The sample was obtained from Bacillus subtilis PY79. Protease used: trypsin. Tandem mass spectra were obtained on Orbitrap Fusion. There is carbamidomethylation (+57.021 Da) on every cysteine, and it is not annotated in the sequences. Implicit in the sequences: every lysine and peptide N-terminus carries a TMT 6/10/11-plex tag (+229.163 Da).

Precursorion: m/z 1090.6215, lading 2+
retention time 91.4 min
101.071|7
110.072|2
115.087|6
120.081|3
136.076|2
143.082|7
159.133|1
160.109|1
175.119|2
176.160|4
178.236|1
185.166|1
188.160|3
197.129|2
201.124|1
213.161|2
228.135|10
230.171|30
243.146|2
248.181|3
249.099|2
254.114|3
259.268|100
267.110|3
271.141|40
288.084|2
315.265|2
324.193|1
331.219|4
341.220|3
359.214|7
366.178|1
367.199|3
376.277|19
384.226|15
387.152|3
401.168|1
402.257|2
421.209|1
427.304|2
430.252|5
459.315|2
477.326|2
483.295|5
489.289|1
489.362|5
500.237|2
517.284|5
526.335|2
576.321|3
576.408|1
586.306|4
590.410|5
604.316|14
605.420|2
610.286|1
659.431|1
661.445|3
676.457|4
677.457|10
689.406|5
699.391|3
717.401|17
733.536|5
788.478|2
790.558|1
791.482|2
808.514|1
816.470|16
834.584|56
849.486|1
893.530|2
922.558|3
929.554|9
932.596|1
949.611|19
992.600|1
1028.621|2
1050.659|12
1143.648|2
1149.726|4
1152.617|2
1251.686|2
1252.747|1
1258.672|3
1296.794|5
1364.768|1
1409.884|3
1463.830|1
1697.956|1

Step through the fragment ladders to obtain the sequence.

The precursor ion at m/z 1090.6215 carries charge 2+, so its neutral mass is 2179.228 Da.

Start at 19.018 (water plus a proton) and follow the y series from the C-terminus:
y1 376.277: +357.259 = K(+229.16)
y2 489.362: +113.085 = L/I
y3 590.410: +101.048 = T
y4 661.445: +71.035 = A
y5 808.514: +147.069 = F
y6 922.558: +114.044 = N
y8 1152.617: +230.059 = possibly D + D
y9 1251.686: +99.069 = V
y10 1364.768: +113.082 = L/I
y11 1463.830: +99.062 = V
Spacing between the final y ion and MH+: 716.41 = unidentified residues

Take a proton (1.007) as the start and read the b series from the N-terminus:
b1 359.214: +358.207 = E with the terminal +229.16
b2 430.252: +71.038 = A
b3 517.284: +87.032 = S
b4 604.316: +87.032 = S
b5 717.401: +113.085 = L/I
b6 816.470: +99.069 = V
b7 929.554: +113.084 = L/I
b8 1028.621: +99.067 = V
b9 1143.648: +115.027 = D
b10 1258.672: +115.024 = D

The match is EASSLVLVDDNFATIK (calculated mass 2179.214 Da). The masses do not tell L from I, so that choice is not read from the ladders.

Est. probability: 0.90
Interpreted peaks:
F immonium 120.081
cleaved tag 230.171
a1 331.219
b1 359.214
y1 376.277
a2 402.257
b2 430.252
a3 489.289
y2 489.362
b3 517.284
a4 576.321
b4-H2O 586.306
y3 590.410
b4 604.316
y4 661.445
a5 689.406
b5-H2O 699.391
b5 717.401
a6 788.478
y5-NH3 791.482
y5 808.514
b6 816.470
y6 922.558
b7 929.554
b8 1028.621
b9 1143.648
y8 1152.617
y9 1251.686
b10 1258.672
y10 1364.768
y11 1463.830